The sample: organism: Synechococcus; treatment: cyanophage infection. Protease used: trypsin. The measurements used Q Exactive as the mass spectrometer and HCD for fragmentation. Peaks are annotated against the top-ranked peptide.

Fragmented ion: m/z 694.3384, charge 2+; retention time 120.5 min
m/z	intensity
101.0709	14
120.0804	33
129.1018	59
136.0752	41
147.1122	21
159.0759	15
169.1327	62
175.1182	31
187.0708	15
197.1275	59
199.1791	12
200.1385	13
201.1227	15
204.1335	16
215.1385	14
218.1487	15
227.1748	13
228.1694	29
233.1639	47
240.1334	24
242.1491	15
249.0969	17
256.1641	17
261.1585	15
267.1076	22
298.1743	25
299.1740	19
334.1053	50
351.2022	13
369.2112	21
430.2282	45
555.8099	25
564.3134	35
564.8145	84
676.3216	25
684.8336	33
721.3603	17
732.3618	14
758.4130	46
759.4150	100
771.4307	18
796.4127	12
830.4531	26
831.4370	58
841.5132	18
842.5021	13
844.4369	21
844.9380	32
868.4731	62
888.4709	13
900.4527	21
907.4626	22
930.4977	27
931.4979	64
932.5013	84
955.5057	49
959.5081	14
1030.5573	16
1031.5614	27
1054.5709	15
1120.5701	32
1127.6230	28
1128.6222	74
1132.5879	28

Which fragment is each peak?
147.1122 -> y1 +K | 218.1487 -> y2 +A | 430.2282 -> y4 +PD | 868.4731 -> y8 | 955.5057 -> y9 +S | 1054.5709 -> y10 +V | 187.0708 -> b2 +N[Deamidated]A | 334.1053 -> b3 +M[Oxidation] | 129.1018 -> y1-H2O | 200.1385 -> y2-H2O | 201.1227 -> y2-NH3 | 159.0759 -> a2

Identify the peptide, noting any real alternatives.
N[Deamidated]AM[Oxidation]VSPVLEPDAK, 0.98

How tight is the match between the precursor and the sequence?
Taking 694.3423 as the calculated m/z, the error equals -5.6 ppm.

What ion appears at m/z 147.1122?
The ion y1 accounts for m/z 147.1122: the last residue (K), charge 1+.